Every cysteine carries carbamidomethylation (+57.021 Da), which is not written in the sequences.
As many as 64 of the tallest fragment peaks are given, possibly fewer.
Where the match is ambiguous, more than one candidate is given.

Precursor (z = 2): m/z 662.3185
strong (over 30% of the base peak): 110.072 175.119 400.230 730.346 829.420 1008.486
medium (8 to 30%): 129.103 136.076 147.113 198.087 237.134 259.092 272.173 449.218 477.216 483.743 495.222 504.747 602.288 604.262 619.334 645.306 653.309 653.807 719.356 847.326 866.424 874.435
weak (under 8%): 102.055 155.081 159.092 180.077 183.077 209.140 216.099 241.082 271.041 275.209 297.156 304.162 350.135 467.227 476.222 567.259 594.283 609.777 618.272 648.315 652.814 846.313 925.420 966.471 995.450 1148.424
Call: EEVHVQSDPAGR, 99%
Modified residues: none; Formula: C54H86N18O21; Precursor mass error: +0.7 ppm; Matched intensity: 54%; Cleavages seen: 7 of 11; Order taken from the database: S7-D8, P9-G11
Marked peaks: a1 (102.06) | imm(H) (110.07) | y1 (175.12) | int. QS-H2O (198.09) | int. VH-CO (209.14) | int. QS (216.10) | int. VH (237.13) | b2-H2O (241.08) | b2 (259.09) | y4 (400.23) | a4 (467.23) | b4-H2O (477.22) | y9(2+) (483.74) | b4 (495.22) | b5 (594.28) | y6 (602.29) | precursor-H2O(2+) (653.31) | precursor-NH3(2+) (653.81) | y7 (730.35) | y8 (829.42) | y9 (966.47)

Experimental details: The peptides come from proteins digested with trypsin. The measurements were made on Q Exactive.